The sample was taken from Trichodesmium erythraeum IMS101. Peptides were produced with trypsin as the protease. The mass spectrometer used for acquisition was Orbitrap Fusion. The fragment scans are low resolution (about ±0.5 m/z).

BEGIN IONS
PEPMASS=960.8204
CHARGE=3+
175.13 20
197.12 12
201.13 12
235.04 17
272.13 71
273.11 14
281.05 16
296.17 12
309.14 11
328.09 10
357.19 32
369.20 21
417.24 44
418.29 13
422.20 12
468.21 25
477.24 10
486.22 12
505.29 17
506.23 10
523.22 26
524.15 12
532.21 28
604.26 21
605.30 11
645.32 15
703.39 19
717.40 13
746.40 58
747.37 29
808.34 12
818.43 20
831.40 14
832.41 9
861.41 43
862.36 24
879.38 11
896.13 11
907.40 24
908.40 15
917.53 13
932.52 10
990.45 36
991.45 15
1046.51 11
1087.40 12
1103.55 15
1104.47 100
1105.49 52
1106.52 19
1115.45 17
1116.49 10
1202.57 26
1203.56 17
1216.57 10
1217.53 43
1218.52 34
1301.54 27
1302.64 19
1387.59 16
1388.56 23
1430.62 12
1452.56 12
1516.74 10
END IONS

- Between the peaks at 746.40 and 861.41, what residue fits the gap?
  That is a gap of 115.01, so it matches aspartate (D) (residue mass 115.03).

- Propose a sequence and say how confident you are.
  - VGDITIGGGHPVVVQSM[+15.9949]INEDTLDIER - 0.99

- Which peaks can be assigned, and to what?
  {"y1+": 175.13, "y3+": 417.24, "y4+": 532.21, "y5+": 645.32, "y6+": 746.40, "y7+": 861.41, "y8+": 990.45, "y9+": 1104.47, "y10+": 1217.53, "b3+": 272.13, "b5+": 486.22, "b10+": 907.40, "b12+": 1103.55, "b13+": 1202.57, "b16+": 1516.74, "b5-H2O+": 468.21, "a4+ or b8++": 357.19, "y3+ 13C": 418.29, "y6+ 13C": 747.37, "y7+ 13C": 862.36, "b10+ 13C": 908.40, "y8+ 13C": 991.45, "y9+ 13C": 1105.49, "b13+ 13C": 1203.56, "y10+ 13C": 1218.52}